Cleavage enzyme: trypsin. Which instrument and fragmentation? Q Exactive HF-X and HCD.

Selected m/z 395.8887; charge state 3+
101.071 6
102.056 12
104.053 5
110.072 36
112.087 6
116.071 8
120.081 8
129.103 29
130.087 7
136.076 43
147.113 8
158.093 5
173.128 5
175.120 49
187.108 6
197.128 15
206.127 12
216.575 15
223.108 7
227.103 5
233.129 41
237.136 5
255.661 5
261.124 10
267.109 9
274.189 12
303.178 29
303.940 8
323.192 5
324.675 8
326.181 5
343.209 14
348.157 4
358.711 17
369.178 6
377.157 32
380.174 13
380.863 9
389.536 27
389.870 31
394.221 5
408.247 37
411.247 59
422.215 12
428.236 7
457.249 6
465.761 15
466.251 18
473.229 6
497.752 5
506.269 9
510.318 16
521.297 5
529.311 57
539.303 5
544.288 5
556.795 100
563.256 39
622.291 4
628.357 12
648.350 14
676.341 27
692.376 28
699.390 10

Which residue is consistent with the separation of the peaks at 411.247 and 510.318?
Gap 99.071: valine (V), residue mass 99.068.

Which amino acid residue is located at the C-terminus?
It is arginine (R).

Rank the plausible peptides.
YRENIVHVR
ID confidence: 0.99

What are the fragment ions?
mz,ion
102.056,immonium E
110.072,immonium H
112.087,immonium R-NH3
136.076,immonium Y
158.093,y1-NH3
175.120,y1
206.127,y3++
255.661,y4++
274.189,y2
394.221,y3-NH3
411.247,y3
497.752,b8-NH3++
506.269,b8++
510.318,y4
563.256,b4
648.350,a5
676.341,b5

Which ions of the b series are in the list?
b4, b5 and b8.

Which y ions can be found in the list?
y1, y2, y3 and y4.

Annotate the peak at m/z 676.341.
The m/z 676.341 peak is b5, meaning the first 5 residues (YRENI), charge 1+.